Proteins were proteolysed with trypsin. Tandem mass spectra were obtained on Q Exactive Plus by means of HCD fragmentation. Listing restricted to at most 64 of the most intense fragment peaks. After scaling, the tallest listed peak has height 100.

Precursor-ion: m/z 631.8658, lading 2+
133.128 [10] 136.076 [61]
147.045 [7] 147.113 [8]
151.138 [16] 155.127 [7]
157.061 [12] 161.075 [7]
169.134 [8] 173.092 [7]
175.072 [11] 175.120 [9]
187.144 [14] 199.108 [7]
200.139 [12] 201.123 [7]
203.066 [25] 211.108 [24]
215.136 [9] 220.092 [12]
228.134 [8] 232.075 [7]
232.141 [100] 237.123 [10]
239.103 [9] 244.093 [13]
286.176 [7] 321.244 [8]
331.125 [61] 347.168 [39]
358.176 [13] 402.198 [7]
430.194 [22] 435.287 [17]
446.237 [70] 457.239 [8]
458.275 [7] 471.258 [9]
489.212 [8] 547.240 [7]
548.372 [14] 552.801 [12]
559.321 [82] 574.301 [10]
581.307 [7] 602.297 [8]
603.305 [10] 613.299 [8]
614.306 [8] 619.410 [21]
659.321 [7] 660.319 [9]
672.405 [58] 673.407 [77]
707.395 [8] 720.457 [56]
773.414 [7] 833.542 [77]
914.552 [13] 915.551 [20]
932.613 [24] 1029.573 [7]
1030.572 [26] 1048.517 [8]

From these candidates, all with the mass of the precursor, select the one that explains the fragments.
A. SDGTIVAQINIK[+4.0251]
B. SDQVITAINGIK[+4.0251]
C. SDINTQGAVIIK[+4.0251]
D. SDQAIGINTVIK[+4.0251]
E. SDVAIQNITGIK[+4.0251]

Best fit: B

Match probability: 0.99
Marked peaks:
133.13	y1-18
151.14	y1
175.07	a2
203.07	b2
286.18	internal ITA
321.24	y3
331.13	b3
402.20	a4
430.19	b4
435.29	y4
548.37	y5
619.41	y6
720.46	y7
833.54	y8
932.61	y9